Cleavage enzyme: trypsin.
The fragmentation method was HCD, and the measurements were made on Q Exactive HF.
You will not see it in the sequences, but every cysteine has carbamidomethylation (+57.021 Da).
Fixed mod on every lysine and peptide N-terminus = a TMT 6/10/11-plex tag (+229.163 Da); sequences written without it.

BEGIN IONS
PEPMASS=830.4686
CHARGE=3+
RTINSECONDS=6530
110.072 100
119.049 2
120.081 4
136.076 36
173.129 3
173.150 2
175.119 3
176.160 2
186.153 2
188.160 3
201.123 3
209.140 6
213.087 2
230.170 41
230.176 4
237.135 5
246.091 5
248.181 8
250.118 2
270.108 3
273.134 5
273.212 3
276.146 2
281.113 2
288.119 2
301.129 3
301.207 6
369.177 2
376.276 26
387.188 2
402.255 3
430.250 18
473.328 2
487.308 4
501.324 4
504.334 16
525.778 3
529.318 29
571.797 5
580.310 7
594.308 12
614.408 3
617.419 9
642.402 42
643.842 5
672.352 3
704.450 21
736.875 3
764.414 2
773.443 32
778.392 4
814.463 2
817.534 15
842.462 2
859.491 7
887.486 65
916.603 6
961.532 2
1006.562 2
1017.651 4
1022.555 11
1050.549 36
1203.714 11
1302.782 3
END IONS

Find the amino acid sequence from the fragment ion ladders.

The neutral mass of the precursor (m/z 830.4686, 3+) is 2488.384 Da.

The y ions, taken from the C-terminus, build up from water plus a proton (19.018):
y1 376.276: +357.258 = K(+229.16)
y2 504.334: +128.058 = Q
y3 617.419: +113.085 = L/I
y4 704.450: +87.031 = S
y5 817.534: +113.084 = L/I
y6 916.603: +99.069 = V
y7 1017.651: +101.048 = T
y ion 1203.714: +186.063 = a gap that may be W, or A + D, or E + G (this step gives no order)
y ion 1302.782: +99.068 = V
Remaining mass between the last y ion and MH+: 1186.61 = residues not identified by this step

The b series is read from the N-terminus and starts from a proton (1.007):
b1 301.207: +300.200 = A with the terminal +229.16
b2 430.250: +129.043 = E
b3 529.318: +99.068 = V
b4 642.402: +113.084 = L/I
b5 773.443: +131.041 = M
b6 887.486: +114.043 = N
b7 1050.549: +163.063 = Y

Across the two ladders, b 1050.549 to the complement of y 1302.782: 137.07 = H

These steps get as far as AEVLMNYHV{186.063}TVLSLQK, leaving the gaps open. L is written for L/I.

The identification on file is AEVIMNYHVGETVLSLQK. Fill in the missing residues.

186.063: GE, 186.064 by calculation
Whole peptide: calculated 2488.377 Da, measured 2488.384.

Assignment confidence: 0.99
Annotated peaks:
ion	m/z
y1	376.276
y2	504.334
y3	617.419
y4	704.450
y5	817.534
y6	916.603
y7	1017.651
y9	1203.714
y10	1302.782
b1	301.207
b2	430.250
b3	529.318
b4	642.402
b5	773.443
b6	887.486
b7	1050.549
b8^2	594.308
b9^2	643.842
b10^2	672.352
b11^2	736.875
y2-NH3	487.308
b12-H2O^2	778.392
a1	273.212
a2	402.255
a3	501.324
a4	614.408
a6	859.491
a7	1022.555
int TV-CO	173.129
int TV	201.123
int HV-CO	209.140
int HV	237.135
int MN	246.091
int GET-H2O	270.108
int YH-CO	273.134
int GET	288.119
int YH	301.129
int VGET	387.188
H immonium	110.072
Y immonium	136.076
cleaved tag	230.170